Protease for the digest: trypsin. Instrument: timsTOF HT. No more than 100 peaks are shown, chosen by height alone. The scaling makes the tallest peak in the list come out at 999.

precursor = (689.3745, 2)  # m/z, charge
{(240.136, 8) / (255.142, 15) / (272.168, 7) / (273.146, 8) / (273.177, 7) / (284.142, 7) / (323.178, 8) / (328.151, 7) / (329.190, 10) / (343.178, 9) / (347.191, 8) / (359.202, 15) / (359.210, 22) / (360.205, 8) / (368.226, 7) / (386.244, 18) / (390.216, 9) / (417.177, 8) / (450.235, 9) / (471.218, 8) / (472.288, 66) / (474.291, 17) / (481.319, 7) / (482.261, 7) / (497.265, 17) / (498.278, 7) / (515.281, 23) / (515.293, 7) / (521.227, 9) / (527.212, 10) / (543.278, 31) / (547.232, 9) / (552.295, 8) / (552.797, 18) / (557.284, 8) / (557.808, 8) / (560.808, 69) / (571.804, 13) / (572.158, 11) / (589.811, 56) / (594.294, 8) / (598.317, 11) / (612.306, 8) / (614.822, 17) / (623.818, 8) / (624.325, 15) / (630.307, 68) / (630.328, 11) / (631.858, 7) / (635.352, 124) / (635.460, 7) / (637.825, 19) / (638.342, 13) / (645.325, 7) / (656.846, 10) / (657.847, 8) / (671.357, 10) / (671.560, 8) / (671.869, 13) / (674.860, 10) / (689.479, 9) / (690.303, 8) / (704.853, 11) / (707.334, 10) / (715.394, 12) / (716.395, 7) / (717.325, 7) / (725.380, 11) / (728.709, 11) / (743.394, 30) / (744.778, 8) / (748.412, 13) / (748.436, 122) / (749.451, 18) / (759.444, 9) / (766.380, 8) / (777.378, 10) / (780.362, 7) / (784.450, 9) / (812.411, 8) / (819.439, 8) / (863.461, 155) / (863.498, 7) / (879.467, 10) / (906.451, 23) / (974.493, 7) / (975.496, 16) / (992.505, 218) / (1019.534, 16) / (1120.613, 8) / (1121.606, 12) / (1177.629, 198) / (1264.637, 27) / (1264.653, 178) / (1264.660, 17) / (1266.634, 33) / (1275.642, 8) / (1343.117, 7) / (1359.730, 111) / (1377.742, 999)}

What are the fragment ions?
272.168: y2
359.202: y3
472.288: y4
635.352: y5
748.436: y6
863.461: y7
992.505: y8
1120.613: y9
560.808: y9²⁺
1177.629: y10
1264.653: y11
386.244: b4
515.281: b5
630.307: b6
743.394: b7
906.451: b8
1019.534: b9
255.142: y2-NH3
974.493: y8-H2O
552.295: y9-NH3²⁺
623.818: y11-H2O²⁺
624.325: y11-NH3²⁺
240.136: b3-H2O
368.226: b4-H2O
497.265: b5-H2O
612.306: b6-H2O
725.380: b7-H2O
715.394: a7
1377.742: precursor
521.227: internal EDIY
360.205: y3+i
716.395: a7+i

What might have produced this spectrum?
* LSGKEDIYLSPR (0.99)

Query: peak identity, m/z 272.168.
Peak at m/z 272.168, assigned y2: the last 2 residues (PR), charge 1+.

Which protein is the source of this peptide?
TonB-dependent receptor (D1631_03915, A0A3M7TG01), residues 679 to 690; it is shared, with other genes numbering 1.

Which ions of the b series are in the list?
b4, b5, b6, b7, b8 and b9.